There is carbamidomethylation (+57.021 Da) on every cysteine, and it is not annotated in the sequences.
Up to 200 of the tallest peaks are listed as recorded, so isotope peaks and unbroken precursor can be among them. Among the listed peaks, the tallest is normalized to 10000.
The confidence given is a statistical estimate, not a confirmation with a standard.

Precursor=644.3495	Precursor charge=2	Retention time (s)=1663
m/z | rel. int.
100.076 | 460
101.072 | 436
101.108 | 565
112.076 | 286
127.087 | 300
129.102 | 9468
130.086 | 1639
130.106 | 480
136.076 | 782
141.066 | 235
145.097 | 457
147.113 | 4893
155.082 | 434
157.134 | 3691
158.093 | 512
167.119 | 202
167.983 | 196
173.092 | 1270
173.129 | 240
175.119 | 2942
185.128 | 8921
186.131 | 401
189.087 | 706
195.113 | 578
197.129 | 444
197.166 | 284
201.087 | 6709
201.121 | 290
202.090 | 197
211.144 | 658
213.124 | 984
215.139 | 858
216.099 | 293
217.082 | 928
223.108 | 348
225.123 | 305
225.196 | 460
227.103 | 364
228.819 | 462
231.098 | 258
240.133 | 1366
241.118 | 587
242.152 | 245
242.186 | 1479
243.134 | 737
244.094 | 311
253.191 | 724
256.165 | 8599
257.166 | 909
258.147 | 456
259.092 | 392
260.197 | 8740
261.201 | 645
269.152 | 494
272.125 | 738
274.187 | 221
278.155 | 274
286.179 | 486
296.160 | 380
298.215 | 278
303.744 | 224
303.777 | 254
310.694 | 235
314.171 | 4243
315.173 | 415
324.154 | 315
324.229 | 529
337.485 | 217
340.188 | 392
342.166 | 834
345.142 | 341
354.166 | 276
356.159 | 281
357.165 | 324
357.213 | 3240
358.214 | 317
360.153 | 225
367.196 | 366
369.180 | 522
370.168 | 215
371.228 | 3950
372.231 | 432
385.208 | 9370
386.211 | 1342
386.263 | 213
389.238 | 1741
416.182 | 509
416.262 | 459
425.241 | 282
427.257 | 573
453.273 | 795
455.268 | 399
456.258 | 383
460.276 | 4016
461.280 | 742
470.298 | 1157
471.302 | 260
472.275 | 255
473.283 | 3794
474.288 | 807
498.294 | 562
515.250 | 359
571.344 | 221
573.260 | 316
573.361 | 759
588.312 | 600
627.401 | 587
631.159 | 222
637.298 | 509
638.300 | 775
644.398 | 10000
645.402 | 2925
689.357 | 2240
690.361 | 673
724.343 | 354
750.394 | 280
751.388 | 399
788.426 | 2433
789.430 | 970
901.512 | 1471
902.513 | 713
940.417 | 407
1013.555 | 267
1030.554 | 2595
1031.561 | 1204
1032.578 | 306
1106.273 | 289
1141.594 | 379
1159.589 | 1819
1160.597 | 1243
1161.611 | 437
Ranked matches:
#1 KEELVTDQAVR (prob. 0.99)
Modifications: none
Formula: C54H94N16O20
Calculated monoisotopic mass: 1286.6830 Da
Mass error: +1.1 ppm
Cleavages seen: 9 of 10
From protein: Protein krasavietz (kra, Q9VNE2)
Neutral mass: 1286.684 Da
Fragment ions: y4 473.283; y1 175.119; y9 1030.554; y7 788.426; y6 689.357; y10 1159.589; y8 901.512; b2-H2O 240.133; y10 iso1 1160.597; y9 iso1 1031.561; y7 iso1 789.430; y4 iso1 474.288; y8 iso1 902.513; y6 iso1 690.361; y5 588.312; b2-NH3 241.118; a1 101.108; b3-H2O 369.180; y1-NH3 158.093; b2 258.147; Imm-Q 101.072; y4-NH3 456.258; y10-H2O 1141.594; y2 274.187

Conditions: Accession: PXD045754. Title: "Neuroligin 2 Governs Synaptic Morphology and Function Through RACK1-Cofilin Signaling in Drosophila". Taxon: Drosophila melanogaster. The study asks how Drosophila Neuroligin 2 (DNlg2) controls F-actin assembly at the neuromuscular junction. Mass spectrometry was used to find DNlg2-interacting proteins. One experiment used GFP-Trap pull-down of EGFP-tagged DNlg2 against a GFP-only control. The other used GST pull-downs of the extracellular and intracellular DNlg2 fragments incubated with adult fly head lysate. Sample details: extract: affinity pull-down. Proteolysis: trypsin. Spectra from Q Exactive, fragmentation method HCD.